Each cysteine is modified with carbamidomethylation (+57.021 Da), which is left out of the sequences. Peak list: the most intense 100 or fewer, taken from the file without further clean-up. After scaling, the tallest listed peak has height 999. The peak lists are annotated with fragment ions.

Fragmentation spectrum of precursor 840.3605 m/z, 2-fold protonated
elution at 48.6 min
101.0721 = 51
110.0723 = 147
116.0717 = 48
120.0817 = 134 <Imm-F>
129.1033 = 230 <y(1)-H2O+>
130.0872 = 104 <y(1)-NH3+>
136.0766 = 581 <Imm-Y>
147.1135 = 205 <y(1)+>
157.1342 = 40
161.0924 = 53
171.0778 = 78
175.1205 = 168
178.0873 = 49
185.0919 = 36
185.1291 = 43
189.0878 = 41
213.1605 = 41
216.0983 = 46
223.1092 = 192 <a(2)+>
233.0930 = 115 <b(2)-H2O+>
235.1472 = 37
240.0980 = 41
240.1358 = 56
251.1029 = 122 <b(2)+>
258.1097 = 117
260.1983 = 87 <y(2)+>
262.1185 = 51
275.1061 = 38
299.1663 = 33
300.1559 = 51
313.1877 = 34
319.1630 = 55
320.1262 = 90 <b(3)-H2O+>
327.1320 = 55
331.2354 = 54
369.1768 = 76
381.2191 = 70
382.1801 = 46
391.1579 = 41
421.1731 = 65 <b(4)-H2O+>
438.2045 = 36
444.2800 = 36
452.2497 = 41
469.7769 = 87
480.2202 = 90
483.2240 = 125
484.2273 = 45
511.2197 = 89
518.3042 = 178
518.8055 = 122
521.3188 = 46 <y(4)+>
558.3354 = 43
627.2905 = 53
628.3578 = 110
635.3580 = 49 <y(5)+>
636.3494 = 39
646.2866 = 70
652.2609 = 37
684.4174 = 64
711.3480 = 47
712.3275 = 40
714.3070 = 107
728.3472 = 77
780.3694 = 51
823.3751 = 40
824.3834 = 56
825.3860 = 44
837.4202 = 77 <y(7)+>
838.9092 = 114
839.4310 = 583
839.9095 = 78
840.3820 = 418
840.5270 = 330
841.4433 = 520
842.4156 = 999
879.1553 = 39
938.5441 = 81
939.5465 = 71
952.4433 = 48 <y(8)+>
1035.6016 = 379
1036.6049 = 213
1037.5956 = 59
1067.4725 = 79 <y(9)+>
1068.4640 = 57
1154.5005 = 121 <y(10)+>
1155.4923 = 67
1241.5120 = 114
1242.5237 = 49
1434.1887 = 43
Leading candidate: YSSTSSDDSDNNFIK [99%]
Modified residues: none | Theoretical neutral mass: 1678.6958 Da | Matched intensity: 24% | Backbone bonds with an ion: 9 of 14 | Residues whose order the peaks leave open: Y1-S2, S3-S5, S9-D10, N12-F13

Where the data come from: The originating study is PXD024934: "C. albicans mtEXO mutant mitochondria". Biological source: Candida albicans. Sample conditions: material: isolated mitochondria; extract: FASP trypsin digest. Proteins were cut into peptides with trypsin. Instrument: LTQ Orbitrap Elite, HCD.